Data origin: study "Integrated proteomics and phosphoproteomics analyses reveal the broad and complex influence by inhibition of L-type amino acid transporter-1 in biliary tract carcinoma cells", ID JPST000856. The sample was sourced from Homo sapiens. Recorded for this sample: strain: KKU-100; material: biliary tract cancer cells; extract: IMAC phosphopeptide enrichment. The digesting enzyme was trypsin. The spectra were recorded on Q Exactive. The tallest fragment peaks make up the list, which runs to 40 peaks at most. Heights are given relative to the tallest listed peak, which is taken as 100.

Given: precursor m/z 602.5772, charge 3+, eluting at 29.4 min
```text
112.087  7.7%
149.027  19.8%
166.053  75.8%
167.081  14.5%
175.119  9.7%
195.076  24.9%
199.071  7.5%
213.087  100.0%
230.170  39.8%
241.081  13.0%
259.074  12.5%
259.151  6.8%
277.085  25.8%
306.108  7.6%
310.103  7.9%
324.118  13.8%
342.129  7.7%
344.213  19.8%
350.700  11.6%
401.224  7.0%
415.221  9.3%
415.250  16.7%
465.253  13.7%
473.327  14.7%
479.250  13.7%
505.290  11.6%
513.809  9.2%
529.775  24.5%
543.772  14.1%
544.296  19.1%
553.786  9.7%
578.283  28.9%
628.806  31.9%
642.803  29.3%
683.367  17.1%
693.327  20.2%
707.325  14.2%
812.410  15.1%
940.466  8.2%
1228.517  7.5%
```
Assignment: (tmt)-NAEREQES(ph)EEEM(ox)
Chance of being right: 0.99
Also possible: none
PTMs: a TMT 6/10/11-plex tag on the N-terminus, phosphorylation on S8 and oxidation on M12
Backbone bonds with an ion: 8 of 11
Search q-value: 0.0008
Organism: Homo sapiens
Measured neutral mass: 1804.710 Da
Residues the ladder does not order: S8-E11
Matched peaks: y1+ = 166.053, b1+ = 344.213, b2+ = 415.250, b3+ = 544.296, b4++ = 350.700, b5++ = 415.221, b6++ = 479.250, b7++ = 543.772, y2-H2O+ = 277.085, b4-NH3+ = 683.367, b5-NH3+ = 812.410, b6-NH3+ = 940.466, b8-H3PO4++ = 578.283, b9-H3PO4++ = 642.803, b10-H3PO4++ = 707.325, Imm-R-NH3 = 112.087, cleaved tag = 230.170